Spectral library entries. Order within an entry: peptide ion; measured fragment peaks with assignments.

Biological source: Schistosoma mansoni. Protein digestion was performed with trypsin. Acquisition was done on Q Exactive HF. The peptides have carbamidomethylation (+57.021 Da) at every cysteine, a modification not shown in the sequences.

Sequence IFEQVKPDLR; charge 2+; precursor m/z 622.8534
m=86.096;h=63 "imm. L/I"
m=88.970;h=2
m=96.696;h=2
m=99.745;h=2
m=101.071;h=12 "imm. Q"
m=102.055;h=4 "imm. E"
m=110.071;h=5
m=116.071;h=2
m=120.081;h=27 "imm. F"
m=120.975;h=2
m=129.066;h=4
m=129.102;h=19
m=130.086;h=2
m=133.042;h=2
m=136.075;h=13
m=143.118;h=2
m=147.075;h=3
m=147.113;h=8
m=170.572;h=2
m=175.118;h=14 "y1+"
m=186.835;h=2
m=198.745;h=17
m=199.180;h=16
m=227.176;h=3
m=228.170;h=3 "internal VK"
m=233.164;h=24 "a2+"
m=235.369;h=2
m=235.617;h=2
m=240.097;h=5 "internal EQ-H2O"
m=252.112;h=2
m=254.438;h=2
m=258.108;h=5 "internal EQ"
m=261.159;h=16 "b2+"
m=263.138;h=2
m=271.177;h=2 "y2-NH3+"
m=277.117;h=5 "internal FE"
m=288.202;h=100 "y2+"
m=369.174;h=2
m=390.200;h=5 "b3+"
m=401.682;h=5
m=401.721;h=7
m=405.176;h=16 "internal FEQ"
m=444.294;h=4
m=445.046;h=3
m=500.281;h=30 "y4+"
m=504.244;h=6 "internal FEQV"
m=517.275;h=6
m=518.263;h=5 "b4+"
m=555.341;h=3
m=563.130;h=3
m=600.099;h=4
m=616.340;h=13
m=628.282;h=4
m=628.376;h=39 "y5+"
m=645.311;h=16
m=710.336;h=5
m=727.444;h=23 "y6+"
m=759.361;h=5
m=838.473;h=4 "y7-NH3+"
m=855.502;h=27 "y7+"
m=890.393;h=5
m=984.537;h=42 "y8+"
m=1019.440;h=29
m=1085.598;h=5
Posterior probability: 0.99

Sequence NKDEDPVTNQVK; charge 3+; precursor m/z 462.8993
m=98.060;h=3
m=101.071;h=14 "imm. Q"
m=104.053;h=13
m=110.071;h=51
m=116.070;h=5
m=129.102;h=21 "y1-H2O+"
m=130.086;h=6 "y1-NH3+"
m=136.075;h=10
m=146.063;h=11
m=147.112;h=10 "y1+"
m=169.133;h=9
m=174.058;h=5
m=175.118;h=6
m=197.128;h=3
m=198.806;h=3
m=203.102;h=5
m=216.097;h=6
m=226.081;h=3
m=226.118;h=4 "b2-NH3+"
m=228.133;h=3
m=231.097;h=3
m=237.122;h=18
m=243.108;h=5
m=246.181;h=8 "y2+"
m=273.133;h=14
m=301.129;h=9
m=304.161;h=8
m=344.155;h=20 "internal TNQ"
m=349.182;h=3
m=356.229;h=4 "y3-H2O+"
m=357.213;h=3 "y3-NH3+"
m=358.172;h=4 "b3+"
m=360.029;h=9
m=402.180;h=3
m=443.225;h=7 "internal VTNQ"
m=470.272;h=3 "y4-H2O+"
m=487.213;h=16 "b4+"
m=488.283;h=10 "y4+"
m=498.183;h=9
m=539.209;h=15
m=550.178;h=3
m=556.238;h=9
m=584.229;h=8 "b5-H2O+"
m=585.214;h=5 "b5-NH3+"
m=589.329;h=100 "y5+"
m=595.237;h=3
m=598.327;h=3
m=602.240;h=81 "b5+"
m=625.292;h=37
m=644.283;h=3
m=688.400;h=13 "y6+"
m=699.292;h=7 "b6+"
m=700.359;h=4
m=760.312;h=4
m=785.454;h=4 "y7+"
m=788.355;h=40
m=815.387;h=5
m=832.419;h=3
m=880.015;h=3
m=891.346;h=4
m=930.251;h=3
m=933.198;h=3
m=1060.389;h=3
m=1081.561;h=3
Posterior probability: 0.99

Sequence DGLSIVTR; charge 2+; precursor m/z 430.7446
m=60.045;h=2 "imm. S"
m=70.065;h=16
m=73.047;h=2
m=80.637;h=1
m=80.639;h=2
m=80.642;h=3
m=80.644;h=3
m=80.648;h=2
m=80.652;h=2
m=84.045;h=2
m=84.081;h=9
m=86.097;h=100 "imm. L/I"
m=88.040;h=2 "a1+"
m=91.058;h=2
m=98.984;h=38
m=99.752;h=2
m=110.071;h=3
m=120.081;h=12
m=129.102;h=14
m=130.086;h=1
m=136.075;h=9
m=143.118;h=9
m=143.154;h=11
m=145.060;h=2 "a2+"
m=147.112;h=5
m=158.092;h=1 "y1-NH3+"
m=165.102;h=5
m=173.055;h=6 "b2+"
m=173.128;h=9 "internal LS-CO"
m=175.119;h=11 "y1+"
m=187.144;h=1
m=201.123;h=10 "internal LS"
m=208.953;h=9
m=210.950;h=5
m=217.134;h=1
m=240.134;h=2
m=244.129;h=1
m=258.144;h=5 "a3+"
m=260.196;h=2
m=264.452;h=1
m=276.167;h=2 "y2+"
m=286.140;h=1 "b3+"
m=288.203;h=2
m=310.176;h=1
m=344.976;h=2
m=355.160;h=3 "b4-H2O+"
m=358.208;h=2 "y3-NH3+"
m=359.029;h=2
m=361.025;h=10
m=375.233;h=20 "y3+"
m=378.106;h=1
m=389.235;h=1
m=402.196;h=2
m=402.296;h=1
m=402.425;h=2
m=402.529;h=2
m=488.319;h=18 "y4+"
m=489.249;h=2
m=517.272;h=8
m=554.297;h=3
m=575.350;h=77 "y5+"
m=601.333;h=2
m=729.877;h=2
m=731.445;h=2
Posterior probability: 0.99